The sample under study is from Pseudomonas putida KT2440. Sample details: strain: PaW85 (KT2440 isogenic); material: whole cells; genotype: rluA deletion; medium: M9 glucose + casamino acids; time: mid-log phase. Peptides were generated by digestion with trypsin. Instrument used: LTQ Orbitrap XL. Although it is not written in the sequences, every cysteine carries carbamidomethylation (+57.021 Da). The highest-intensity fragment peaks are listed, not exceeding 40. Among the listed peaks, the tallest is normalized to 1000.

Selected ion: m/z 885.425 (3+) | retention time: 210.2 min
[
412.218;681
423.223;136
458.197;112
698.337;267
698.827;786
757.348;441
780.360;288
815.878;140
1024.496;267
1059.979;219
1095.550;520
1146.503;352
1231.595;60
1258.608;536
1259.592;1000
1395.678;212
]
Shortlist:
1) REGDIADEPYIHYAASMQALFEK, probability 0.90
PTMs: none
Chemical formula: C118H176N30O38S
Share of listed intensity explained: 84%
Bonds covered: 9 of 22
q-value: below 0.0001
Protein match: Carbamoyltransferase (PP_4944, Q88D83)
Taxon: Pseudomonas putida
Measured neutral mass: 2653.253 Da
Order taken from the database: R1-D4, I5-D7, E8-Y10, A15-A19, F21-K23
Peak annotations:
- 423.223: y(3)
- 1095.550: y(10)
- 1258.608: y(11)
- 1395.678: y(12)
- 698.337: y(12)^2
- 458.197: b(4)
- 757.348: b(7)
- 1146.503: b(10)
- 1259.592: b(11)
- 698.827: b(12)^2
- 780.360: b(13)^2
- 815.878: b(14)^2
- 1059.979: b(19)^2
- 1231.595: a(11)